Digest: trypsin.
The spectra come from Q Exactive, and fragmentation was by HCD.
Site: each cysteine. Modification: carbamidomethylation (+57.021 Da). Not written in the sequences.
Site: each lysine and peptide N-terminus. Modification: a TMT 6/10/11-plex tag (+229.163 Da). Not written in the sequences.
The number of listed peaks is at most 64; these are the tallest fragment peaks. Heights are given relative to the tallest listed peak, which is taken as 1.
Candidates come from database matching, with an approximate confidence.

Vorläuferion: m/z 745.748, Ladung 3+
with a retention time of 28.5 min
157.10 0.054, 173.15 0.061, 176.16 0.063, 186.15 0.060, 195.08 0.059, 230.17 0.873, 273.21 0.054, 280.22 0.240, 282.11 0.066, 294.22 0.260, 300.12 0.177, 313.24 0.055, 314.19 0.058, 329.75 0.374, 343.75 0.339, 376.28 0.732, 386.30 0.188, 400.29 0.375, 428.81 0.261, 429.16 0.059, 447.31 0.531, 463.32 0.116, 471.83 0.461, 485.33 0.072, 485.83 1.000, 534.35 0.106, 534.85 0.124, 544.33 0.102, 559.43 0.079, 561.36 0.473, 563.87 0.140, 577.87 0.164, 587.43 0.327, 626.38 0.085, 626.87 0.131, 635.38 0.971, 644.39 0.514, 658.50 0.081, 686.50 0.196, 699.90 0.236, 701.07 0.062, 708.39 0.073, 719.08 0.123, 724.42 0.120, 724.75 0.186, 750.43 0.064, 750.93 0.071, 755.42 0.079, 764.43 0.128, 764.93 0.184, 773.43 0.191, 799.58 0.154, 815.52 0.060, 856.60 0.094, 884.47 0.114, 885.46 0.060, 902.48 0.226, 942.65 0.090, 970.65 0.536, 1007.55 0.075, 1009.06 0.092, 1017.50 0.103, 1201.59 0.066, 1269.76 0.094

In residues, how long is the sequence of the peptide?
A total of 14 residues.

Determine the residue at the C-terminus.
It is lysine (K).

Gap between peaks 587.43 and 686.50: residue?
The distance between the peaks is 99.07, which fits the residue mass of valine (V), 99.07.

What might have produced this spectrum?
KVLGNPSN(deam)EEM(ox)NAK
Estimated confidence: 0.99

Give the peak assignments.
230.17  tag ion
282.11  PSN(deam)-H2O internal
294.22  b1^2
300.12  PSN(deam) internal
343.75  b2^2
376.28  y1
400.29  b3^2
428.81  b4^2
429.16  PSN(deam)E internal
447.31  y2
485.83  b5^2
534.35  b6^2
534.85  b6^2+i
544.33  y3-NH3
559.43  a1
561.36  y3
577.87  b7^2
587.43  b1
626.38  b8-H2O^2
626.87  b8-NH3^2
635.38  b8^2
644.39  y4-CH4SO
658.50  a2
686.50  b2
699.90  b9^2
708.39  y4
724.42  prec-CH4SO^3
724.75  prec-CH4SO^3+i
755.42  b10-H2O^2
764.43  b10^2
764.93  b10^2+i
773.43  y5-CH4SO
799.58  b3
856.60  b4
902.48  y6-CH4SO
942.65  a5
970.65  b5
1017.50  y7-CH4SO
1201.59  y9-CH4SO
1269.76  b8

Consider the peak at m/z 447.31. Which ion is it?
m/z 447.31 is assigned as y2, that is, the last 2 residues (AK), charge 1+.